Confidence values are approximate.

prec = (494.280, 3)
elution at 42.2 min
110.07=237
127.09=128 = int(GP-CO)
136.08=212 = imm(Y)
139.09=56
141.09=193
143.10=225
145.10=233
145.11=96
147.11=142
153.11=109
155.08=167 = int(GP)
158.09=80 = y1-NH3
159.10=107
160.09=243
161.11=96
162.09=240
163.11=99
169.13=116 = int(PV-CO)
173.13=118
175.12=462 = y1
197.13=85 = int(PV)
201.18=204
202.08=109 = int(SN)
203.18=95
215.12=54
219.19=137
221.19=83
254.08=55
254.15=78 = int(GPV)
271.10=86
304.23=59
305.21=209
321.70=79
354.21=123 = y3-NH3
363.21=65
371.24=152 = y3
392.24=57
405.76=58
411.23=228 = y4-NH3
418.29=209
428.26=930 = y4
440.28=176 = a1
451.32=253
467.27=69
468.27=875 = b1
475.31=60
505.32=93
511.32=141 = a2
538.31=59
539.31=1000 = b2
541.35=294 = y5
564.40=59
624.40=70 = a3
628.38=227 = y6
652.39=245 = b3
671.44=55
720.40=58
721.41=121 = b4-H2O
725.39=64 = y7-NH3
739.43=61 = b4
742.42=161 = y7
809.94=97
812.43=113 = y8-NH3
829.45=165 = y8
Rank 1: [iTRAQ8plex]-YALSNSIGPVR
Confidence in the match: probable, 90%
Lower-ranked matches: none in contention
Monoisotopic mass: 1479.8352 Da; Matched intensity: 60%; Protein match: Nidogen-1 (NID1, P14543); Position in protein: 651-661; Organism: Homo sapiens

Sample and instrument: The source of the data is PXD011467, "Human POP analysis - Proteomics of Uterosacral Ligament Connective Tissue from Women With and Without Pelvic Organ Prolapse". Species of origin: Homo sapiens. Conditions of this sample: material: uterosacral ligament connective tissue. enzyme=trypsin. Mass spectrometer: Q Exactive.